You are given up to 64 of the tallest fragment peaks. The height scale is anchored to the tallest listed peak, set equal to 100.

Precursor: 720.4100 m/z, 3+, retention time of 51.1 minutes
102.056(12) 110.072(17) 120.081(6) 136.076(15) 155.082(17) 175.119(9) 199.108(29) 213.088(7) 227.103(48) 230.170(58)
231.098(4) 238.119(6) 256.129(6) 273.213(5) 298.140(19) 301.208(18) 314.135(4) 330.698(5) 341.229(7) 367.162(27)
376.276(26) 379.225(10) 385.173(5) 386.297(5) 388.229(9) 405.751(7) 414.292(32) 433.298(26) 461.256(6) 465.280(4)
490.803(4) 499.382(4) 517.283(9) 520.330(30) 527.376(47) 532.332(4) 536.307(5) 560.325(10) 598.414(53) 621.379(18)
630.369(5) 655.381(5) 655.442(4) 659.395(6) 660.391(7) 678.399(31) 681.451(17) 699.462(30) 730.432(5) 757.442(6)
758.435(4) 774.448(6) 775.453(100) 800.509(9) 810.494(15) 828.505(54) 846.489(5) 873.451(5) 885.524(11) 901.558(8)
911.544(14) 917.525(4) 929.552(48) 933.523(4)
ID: [TMT6plex]-ALLATETPEASAPGTSGK[TMT6plex], probability 0.99
Formula: C88[13C]8H161N21[15N]2O32 | Monoisotopic mass: 2158.1887 Da | Precursor error: +9.0 ppm | Bond coverage: 15 of 17 | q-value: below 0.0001 | From protein: Ribosomal L1 domain-containing protein 1 (Rsl1d1, Q8BVY0) | Location: 393-410 | Protein's organism: Mus musculus | Observed mass: 2158.208 Da
Peak labels: y1 at 376.276 | y2 at 433.298 | y3 at 520.330 | y4 at 621.379 | y5 at 678.399 | y6 at 775.453 | y6(2+) at 388.229 | y7 at 846.489 | y8 at 933.523 | b1 at 301.208 | b2 at 414.292 | b3 at 527.376 | b4 at 598.414 | b5 at 699.462 | b6 at 828.505 | b7 at 929.552 | y5-H2O at 660.391 | y5-H2O(2+) at 330.698 | y6-H2O at 757.442 | y6-H2O(2+) at 379.225 | b5-H2O at 681.451 | b6-H2O at 810.494 | b7-H2O at 911.544 | a1 at 273.213 | a2 at 386.297 | a3 at 499.382 | a6 at 800.509 | a7 at 901.558 | internal PG at 155.082 | internal TP at 199.108 | internal TE-H2O at 213.088 | internal PE at 227.103 | internal TE at 231.098 | internal SAP-H2O at 238.119 | internal SAP at 256.129 | internal PEA at 298.140 | internal PEAS at 385.173 | imm E at 102.056 | whole tag at 230.170
Further peaks fit a co-eluting peptide: [TMT6plex]-GSSVVAYEGQSWHDYC[Carbamidomethyl]FHC[Carbamidomethyl]K[TMT6plex] [z=4] - b3 at 461.256 | y2 at 536.307 | b4 at 560.325 | b5 at 659.395 | b6 at 730.432

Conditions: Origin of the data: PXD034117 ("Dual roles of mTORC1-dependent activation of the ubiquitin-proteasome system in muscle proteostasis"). The origin of the sample is Mus musculus. Digested with trypsin. Run on Q Exactive HF.